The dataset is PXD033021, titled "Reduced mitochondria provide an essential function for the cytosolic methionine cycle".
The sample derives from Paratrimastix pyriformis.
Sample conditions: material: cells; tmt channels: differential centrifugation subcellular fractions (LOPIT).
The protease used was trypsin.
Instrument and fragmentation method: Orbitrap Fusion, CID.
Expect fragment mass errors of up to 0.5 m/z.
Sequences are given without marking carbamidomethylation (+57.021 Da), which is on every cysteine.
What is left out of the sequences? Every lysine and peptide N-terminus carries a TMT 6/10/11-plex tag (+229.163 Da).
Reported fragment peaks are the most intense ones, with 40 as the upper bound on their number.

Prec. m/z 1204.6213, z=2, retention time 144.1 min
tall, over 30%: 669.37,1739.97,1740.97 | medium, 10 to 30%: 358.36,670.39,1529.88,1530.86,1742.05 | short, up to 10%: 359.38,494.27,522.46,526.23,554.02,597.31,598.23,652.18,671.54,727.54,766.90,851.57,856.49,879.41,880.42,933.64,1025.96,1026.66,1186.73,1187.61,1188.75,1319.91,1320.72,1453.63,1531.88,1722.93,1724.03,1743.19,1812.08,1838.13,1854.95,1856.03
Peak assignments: 598.23 is y4, 727.54 is y5 +E, 856.49 is y6 +E, 1319.91 is y10, 1529.88 is y12 +PL, 1739.97 is y14 +PL, 1854.95 is y15 +D, 358.36 is b1 +Q, 669.37 is b4 +PVD, 879.41 is b6 +PL, 1722.93 is y14-NH3, 851.57 is a6, 359.38 is b1 13C, 670.39 is b4 13C, 880.42 is b6 13C, 1320.72 is y10 13C, 1530.86 is y12 13C, 1724.03 is y14-NH3 13C
Assignment: QPVDPLPLDANYEEFYLR [confident]
Modifications: only the fixed ones
Formula: C109[13C]4H167N24[15N]O33
Backbone bonds with an ion: 8 of 17
Species: Paratrimastix pyriformis
Precursor neutral mass: 2407.228 Da
Order taken from the database: P2-V3, P5-L6, P7-L8, D9-Y12, F15-R18